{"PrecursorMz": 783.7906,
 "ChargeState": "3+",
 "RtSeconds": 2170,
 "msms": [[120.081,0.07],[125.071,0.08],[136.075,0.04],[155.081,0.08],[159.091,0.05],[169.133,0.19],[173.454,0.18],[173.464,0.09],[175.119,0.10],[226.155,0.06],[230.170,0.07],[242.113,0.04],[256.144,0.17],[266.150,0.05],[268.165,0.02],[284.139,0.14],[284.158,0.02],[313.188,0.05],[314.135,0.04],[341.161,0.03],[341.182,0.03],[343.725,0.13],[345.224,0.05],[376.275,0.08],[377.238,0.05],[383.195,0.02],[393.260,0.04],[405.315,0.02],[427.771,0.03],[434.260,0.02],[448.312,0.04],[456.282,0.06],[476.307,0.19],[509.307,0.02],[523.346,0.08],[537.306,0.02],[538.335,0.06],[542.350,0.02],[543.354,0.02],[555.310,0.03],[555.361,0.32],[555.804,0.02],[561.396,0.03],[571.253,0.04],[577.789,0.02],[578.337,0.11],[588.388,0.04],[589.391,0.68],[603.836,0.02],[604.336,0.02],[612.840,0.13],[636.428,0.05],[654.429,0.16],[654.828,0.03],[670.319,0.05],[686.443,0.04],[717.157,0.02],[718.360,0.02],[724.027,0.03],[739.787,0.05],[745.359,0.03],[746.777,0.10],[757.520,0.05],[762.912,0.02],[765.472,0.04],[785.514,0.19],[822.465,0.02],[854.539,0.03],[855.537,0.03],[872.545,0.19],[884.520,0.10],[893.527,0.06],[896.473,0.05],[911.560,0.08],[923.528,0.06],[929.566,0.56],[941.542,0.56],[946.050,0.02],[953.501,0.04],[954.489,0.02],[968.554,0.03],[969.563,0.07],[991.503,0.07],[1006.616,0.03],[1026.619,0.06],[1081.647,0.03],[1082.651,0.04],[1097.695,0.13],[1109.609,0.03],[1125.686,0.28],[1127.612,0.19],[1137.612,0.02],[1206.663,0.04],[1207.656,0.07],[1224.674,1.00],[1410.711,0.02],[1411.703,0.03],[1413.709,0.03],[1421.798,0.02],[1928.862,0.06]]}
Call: (+229.16)-FVLPVSGPVPWGTEVPGLIR
Assignment confidence: confident, 99%
PTMs: a TMT 6/10/11-plex tag on the N-terminus; Elemental formula: C110[13C]4H178N25[15N]O27; Theoretical neutral mass: 2348.3459 Da; Cleavages seen: 15 of 19; Protein: Protein OSCP1 (OSCP1, Q8WVF1); Protein positions: 198-217; Residues whose order the peaks leave open: T13-E14, P16-I19
Peak identities:
175.12  y1
555.36  y5
654.43  y6
884.52  y8
941.54  y9
1127.61  y10
1224.67  y11
612.84  y11^2
377.24  b1
476.31  b2
589.39  b3
686.44  b4
785.51  b5
872.55  b6
929.57  b7
1026.62  b8
1125.69  b9
538.34  y5-NH3
923.53  y9-H2O
1109.61  y10-H2O
555.31  y10-H2O^2
555.80  y10-NH3^2
1206.66  y11-H2O
1207.66  y11-NH3
603.84  y11-H2O^2
854.54  b6-H2O
911.56  b7-H2O
448.31  a2
561.40  a3
757.52  a5
1097.70  a9
155.08  internal GP
242.11  internal SGP
256.14  internal PW-CO
266.15  internal PVS-H2O
268.17  internal PGL
284.14  internal PW
284.16  internal PVS
341.16  internal PWG
341.18  internal PVSG
383.20  internal EVPG
537.31  internal PVSGPV
571.25  internal PWGTE
670.32  internal PWGTEV
120.08  immonium F
159.09  immonium W
230.17  cleaved tag
604.34  y11-H2O^2+i
855.54  b6-H2O+i

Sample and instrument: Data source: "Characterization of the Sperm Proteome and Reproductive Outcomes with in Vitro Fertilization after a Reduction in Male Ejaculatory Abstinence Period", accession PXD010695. In terms of species, the sample is from Homo sapiens. The sample: material: sperm from semen; clinical group: normal. Protein cleavage by trypsin. The spectra come from Orbitrap Fusion, and fragmentation was by HCD.